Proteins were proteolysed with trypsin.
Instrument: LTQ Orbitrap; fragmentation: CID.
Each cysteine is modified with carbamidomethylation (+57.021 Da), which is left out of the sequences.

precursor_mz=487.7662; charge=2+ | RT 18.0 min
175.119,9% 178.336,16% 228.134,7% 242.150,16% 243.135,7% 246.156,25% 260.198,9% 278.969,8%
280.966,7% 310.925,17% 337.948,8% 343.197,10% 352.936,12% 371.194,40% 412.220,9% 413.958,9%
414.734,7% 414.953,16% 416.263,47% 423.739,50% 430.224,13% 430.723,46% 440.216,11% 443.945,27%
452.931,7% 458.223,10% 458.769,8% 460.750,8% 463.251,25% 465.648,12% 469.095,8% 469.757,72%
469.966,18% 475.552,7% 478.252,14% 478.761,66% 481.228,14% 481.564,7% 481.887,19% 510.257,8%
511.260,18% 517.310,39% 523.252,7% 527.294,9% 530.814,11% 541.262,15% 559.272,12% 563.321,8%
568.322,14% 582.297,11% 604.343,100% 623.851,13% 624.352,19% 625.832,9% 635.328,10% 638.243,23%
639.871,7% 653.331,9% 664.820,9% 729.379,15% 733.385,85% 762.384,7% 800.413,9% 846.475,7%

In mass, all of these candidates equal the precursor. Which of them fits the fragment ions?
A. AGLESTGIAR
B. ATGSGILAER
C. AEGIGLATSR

A

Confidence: near certain, 99%
Labelled peaks: 604.343: y6 | 733.385: y7 | 478.761: p-H2O^2 | 423.739: y8^2 | 416.263: y4 | 371.194: b4 | 517.310: y5 | 246.156: y2 | 242.150: b3 | 541.262: b6-H2O | 729.379: b8 | 559.272: b6 | 440.216: b5-H2O | 458.223: b5 | 343.197: a4 | 800.413: b9 | 175.119: y1 | 243.135: internal LE | 846.475: y8 | 414.734: y8-H2O^2